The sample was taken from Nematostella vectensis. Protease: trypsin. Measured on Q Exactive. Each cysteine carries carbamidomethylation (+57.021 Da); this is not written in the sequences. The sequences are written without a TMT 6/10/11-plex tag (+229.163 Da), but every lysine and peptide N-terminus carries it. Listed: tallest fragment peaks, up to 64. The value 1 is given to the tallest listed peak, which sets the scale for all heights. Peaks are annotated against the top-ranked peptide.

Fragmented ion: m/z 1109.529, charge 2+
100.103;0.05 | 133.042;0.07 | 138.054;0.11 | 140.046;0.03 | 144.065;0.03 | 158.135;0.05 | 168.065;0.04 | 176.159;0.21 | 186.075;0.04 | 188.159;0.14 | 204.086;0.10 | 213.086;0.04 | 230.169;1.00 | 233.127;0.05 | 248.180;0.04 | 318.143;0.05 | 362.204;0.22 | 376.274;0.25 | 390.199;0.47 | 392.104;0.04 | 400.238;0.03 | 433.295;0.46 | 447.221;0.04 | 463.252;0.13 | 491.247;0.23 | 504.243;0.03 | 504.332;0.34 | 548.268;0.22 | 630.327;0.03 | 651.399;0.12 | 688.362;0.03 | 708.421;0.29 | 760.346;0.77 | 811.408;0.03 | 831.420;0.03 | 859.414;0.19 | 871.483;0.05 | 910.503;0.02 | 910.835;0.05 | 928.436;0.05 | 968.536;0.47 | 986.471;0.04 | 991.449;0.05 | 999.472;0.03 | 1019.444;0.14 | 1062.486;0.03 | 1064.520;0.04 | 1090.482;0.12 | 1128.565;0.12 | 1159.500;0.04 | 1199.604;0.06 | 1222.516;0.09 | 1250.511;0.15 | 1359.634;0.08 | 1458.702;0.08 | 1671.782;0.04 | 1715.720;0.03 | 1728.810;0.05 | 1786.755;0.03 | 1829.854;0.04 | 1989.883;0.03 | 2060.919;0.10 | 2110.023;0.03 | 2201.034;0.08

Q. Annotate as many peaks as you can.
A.
y1 376.274
y2 433.295
y3 504.332
y4 651.399
y5 708.421
y6 871.483
y7 968.536
y8 1128.565
y9 1199.604
y10 1359.634
y11 1458.702
b1 390.199
b2 491.247
b3 548.268
b5 760.346
b6 859.414
b7 1019.444
b8 1090.482
b9 1250.511
a1 362.204
a2 463.252
a6 831.420
a7 991.449
a8 1062.486
a9 1222.516
int(PD) 213.086
int(PYG) 318.143
int(CAC) 392.104
Imm-C(cam) 133.042
tag ion 230.169

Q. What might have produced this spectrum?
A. CTGPDVCACPYGFAGK
Confidence in the match: 99%
Other candidates: none in contention

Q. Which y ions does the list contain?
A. y1, y2, y3, y4, y5, y6, y7, y8, y9, y10 and y11.

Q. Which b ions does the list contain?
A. b1, b2, b3, b5, b6, b7, b8 and b9.

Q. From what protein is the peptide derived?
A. EGF-like domain-containing protein (NEMVEDRAFT_v1g24372, A7SBY7), residues 106 to 121.

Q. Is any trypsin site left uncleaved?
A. Missed cleavages: none.